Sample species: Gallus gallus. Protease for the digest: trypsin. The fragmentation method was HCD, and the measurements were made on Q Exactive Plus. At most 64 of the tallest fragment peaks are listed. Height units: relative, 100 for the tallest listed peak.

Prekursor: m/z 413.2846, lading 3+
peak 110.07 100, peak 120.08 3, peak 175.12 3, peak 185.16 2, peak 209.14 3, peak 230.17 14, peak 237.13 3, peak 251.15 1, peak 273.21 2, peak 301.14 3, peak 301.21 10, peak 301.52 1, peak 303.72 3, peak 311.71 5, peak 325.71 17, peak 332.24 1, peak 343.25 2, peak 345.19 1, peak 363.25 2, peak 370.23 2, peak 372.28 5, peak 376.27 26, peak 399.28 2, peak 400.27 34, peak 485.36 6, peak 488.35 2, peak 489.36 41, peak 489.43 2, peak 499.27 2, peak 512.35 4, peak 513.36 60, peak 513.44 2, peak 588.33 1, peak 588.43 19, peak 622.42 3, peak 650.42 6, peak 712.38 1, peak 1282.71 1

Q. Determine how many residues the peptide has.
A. Its length is 7 residues.

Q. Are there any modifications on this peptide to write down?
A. Yes, the following: a TMT 6/10/11-plex tag on the N-terminus and a TMT 6/10/11-plex tag on K7.

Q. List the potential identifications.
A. [TMT6plex]-AVLHVLK[TMT6plex] (near certain)

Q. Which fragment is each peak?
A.
  110.07 Imm-H
  209.14 internal HV-CO
  230.17 intact tag
  237.13 internal HV
  251.15 internal LH
  273.21 a1
  301.21 b1
  325.71 b4(2+)
  363.25 y4(2+)
  372.28 a2
  376.27 y1
  400.27 b2
  485.36 a3
  489.36 y2
  513.36 b3
  588.43 y3
  622.42 a4
  650.42 b4